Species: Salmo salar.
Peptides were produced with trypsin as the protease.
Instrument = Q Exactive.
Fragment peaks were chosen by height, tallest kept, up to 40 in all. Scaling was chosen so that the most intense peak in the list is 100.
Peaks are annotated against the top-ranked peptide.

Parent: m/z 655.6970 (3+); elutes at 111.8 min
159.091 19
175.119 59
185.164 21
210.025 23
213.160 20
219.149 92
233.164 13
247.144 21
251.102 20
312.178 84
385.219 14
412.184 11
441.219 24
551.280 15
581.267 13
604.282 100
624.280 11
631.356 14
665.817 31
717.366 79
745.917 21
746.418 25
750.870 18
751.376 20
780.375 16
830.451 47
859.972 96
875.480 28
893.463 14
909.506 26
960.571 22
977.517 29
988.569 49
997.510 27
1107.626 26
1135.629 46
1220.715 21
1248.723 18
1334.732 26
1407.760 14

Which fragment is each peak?
mz,ion
175.119,y1 +R
312.178,y2 +H
441.219,y3 +E
604.282,y4 +Y
717.366,y5 +I
830.451,y6 +L
977.517,y7 +F
1334.732,y10 +PFL
745.917,y11²⁺ +R
859.972,y13²⁺ +ID
909.506,y14²⁺ +V
247.144,b2 +FV
631.356,b5 +IDR
875.480,b7 +PF
988.569,b8 +L
1135.629,b9 +F
1248.723,b10 +L
219.149,a2
960.571,a8
1220.715,a10
185.164,internal VI-CO
213.160,internal VI
385.219,internal IDR
746.418,y11²⁺ isotope

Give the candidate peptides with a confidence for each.
- FVIDRPFLFLIYEHR - near certain, 99%

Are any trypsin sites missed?
No missed sites.

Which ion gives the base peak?
Identity of m/z 604.282: y4 - the last 4 residues (YEHR), charge 1+.